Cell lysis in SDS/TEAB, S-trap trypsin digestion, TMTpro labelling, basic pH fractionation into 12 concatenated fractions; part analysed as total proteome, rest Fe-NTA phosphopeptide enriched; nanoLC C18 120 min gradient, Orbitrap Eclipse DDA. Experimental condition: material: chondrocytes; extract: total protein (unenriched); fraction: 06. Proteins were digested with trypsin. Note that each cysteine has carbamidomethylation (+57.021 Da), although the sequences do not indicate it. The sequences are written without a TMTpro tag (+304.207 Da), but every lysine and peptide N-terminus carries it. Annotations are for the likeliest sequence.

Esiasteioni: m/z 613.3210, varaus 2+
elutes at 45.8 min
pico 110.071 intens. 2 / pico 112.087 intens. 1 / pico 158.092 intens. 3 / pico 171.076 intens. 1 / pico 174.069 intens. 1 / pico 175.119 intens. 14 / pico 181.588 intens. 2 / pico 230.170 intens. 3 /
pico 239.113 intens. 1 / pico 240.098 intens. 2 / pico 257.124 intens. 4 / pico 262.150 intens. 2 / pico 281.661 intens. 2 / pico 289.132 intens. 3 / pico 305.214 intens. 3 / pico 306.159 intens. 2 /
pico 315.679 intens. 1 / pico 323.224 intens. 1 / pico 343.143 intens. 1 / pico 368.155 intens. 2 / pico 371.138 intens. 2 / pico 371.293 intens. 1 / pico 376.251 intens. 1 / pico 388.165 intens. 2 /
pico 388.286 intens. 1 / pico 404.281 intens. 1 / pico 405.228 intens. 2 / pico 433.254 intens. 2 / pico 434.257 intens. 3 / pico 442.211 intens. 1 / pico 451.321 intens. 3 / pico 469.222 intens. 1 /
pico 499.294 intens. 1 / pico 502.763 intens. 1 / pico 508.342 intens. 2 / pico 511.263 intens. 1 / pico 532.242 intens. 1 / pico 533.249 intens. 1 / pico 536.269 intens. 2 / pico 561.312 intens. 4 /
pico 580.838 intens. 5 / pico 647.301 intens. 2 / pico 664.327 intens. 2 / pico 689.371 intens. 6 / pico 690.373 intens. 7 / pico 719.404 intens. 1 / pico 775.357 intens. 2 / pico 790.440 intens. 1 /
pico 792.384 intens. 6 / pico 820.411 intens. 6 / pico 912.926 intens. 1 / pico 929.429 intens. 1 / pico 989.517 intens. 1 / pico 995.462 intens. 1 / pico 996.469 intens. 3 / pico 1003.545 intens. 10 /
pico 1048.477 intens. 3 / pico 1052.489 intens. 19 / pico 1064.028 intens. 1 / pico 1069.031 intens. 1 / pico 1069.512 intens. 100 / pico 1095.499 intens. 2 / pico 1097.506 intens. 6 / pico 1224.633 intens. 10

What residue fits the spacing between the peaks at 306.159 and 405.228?
The gap is 99.069, which matches valine (V), residue mass 99.068.

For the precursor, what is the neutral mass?
By the relation M = (m/z − 1.00728) × 2, M is 1224.627 Da.

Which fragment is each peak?
175.119 (y1 +R); 306.159 (y2 +M); 405.228 (y3 +V); 536.269 (y4 +M); 664.327 (y5 +Q); 792.384 (y6 +Q); 434.257 (b1 +E); 690.373 (b3 +QQ); 158.092 (y1-NH3); 289.132 (y2-NH3); 647.301 (y5-NH3); 775.357 (y6-NH3); 112.087 (imm. R-NH3); 305.214 (whole tag)

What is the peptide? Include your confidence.
1. EQQMVMR (99%)

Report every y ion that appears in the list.
y1, y2, y3, y4, y5 and y6.

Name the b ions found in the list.
b1 and b3.

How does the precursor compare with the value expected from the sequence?
Theoretical m/z = 613.3213, thus error = -0.4 ppm.

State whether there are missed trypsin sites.
Zero missed sites.